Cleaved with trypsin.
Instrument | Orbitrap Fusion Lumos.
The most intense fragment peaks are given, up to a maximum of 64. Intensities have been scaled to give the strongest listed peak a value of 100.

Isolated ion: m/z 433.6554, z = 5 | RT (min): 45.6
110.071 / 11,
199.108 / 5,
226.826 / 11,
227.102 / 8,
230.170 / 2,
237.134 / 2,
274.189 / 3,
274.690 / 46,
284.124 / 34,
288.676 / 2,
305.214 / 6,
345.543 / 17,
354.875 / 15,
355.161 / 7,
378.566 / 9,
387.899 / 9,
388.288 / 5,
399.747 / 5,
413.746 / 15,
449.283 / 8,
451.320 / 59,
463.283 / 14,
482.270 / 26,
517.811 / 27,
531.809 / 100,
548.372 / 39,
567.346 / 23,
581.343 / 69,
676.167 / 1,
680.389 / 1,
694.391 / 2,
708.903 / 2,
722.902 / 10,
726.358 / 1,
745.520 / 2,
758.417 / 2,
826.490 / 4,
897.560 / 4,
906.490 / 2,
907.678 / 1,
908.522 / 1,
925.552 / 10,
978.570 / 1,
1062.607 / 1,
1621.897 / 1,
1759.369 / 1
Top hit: [+304.2071]-RDIHVHVPEGATPK[+304.2071], probability 99%
PTMs: a TMTpro tag on the N-terminus and a TMTpro tag on K14 | Calculated mass: 2163.2410 Da | Precursor mass error: -0.2 ppm | Explained intensity: 80% | Bonds covered: 10 of 13 | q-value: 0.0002
Explained peaks:
mz,ion
110.071,imm(H)
199.108,int. TP
227.102,int. PE
237.134,int. HV
274.690,y2++
284.124,int. PEG
288.676,b2++
305.214,whole tag
354.875,b6+++
355.161,int. PEGA
387.899,b7+++
413.746,b4++
451.320,y1+
463.283,b5++
482.270,b10+++
531.809,b6++
548.372,y2+
581.343,b7++
694.391,b9++
722.902,b10++
758.417,b11++
826.490,b4+
897.560,a5+
908.522,b5-NH3+
925.552,b5+
1062.607,b6+